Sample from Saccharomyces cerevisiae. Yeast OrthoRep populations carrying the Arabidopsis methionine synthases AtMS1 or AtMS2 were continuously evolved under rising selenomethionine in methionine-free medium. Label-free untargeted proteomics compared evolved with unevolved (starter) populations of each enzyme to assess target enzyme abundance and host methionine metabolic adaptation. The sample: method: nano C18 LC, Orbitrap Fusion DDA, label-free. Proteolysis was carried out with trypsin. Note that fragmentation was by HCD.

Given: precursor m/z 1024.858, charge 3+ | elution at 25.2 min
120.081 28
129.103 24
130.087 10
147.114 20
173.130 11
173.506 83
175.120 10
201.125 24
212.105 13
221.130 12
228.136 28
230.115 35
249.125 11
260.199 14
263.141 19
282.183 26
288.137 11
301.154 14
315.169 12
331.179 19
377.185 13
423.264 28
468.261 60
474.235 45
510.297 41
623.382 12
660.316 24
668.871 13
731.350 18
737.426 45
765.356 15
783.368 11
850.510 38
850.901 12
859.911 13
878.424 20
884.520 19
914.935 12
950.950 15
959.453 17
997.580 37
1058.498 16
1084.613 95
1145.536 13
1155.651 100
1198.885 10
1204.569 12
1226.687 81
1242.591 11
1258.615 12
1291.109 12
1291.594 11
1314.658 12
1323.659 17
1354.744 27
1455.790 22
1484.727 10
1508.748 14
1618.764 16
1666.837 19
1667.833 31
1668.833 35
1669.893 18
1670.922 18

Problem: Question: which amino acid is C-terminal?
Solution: Lysine [K].

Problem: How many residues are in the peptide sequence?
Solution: A total of 29 residues.

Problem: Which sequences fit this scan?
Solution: LSVQNYSEHSLGSGSATQAASFINLSYIK (99%)

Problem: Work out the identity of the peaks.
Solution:
1155.651: y(10)
1084.613: y(9)
1226.687: y(11)
737.426: y(6)
510.297: y(4)
850.510: y(7)
997.580: y(8)
230.115: int TQ
120.081: imm F
228.136: int VQ
423.264: y(3)
1354.744: y(12)
282.183: b(3)-H2O
129.103: y(1)-H2O
201.125: b(2)
1455.790: y(13)
147.114: y(1)
959.453: b(19) 2+
1058.498: b(9)
950.950: b(19)-NH3 2+
765.356: b(15)-NH3 2+
260.199: y(2)
301.154: int ATQ
1145.536: b(10)
377.185: int AASF
668.871: y(12)-H2O 2+
859.911: b(17) 2+
212.105: int TQ-H2O
850.901: b(17)-H2O 2+
1258.615: b(11)
914.935: b(18)-H2O 2+
623.382: y(5)
315.169: int SVQ
173.130: a(2)
130.087: y(1)-NH3

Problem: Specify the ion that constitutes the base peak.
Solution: m/z 1155.651 is labelled y(10), which refers to the last 10 residues (ASFINLSYIK), charge 1+.

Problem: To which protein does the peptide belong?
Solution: 2-isopropylmalate synthase 2, mitochondrial (LEU9, Q12166), residues 532 to 560.

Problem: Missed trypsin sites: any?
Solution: Missed sites: 0.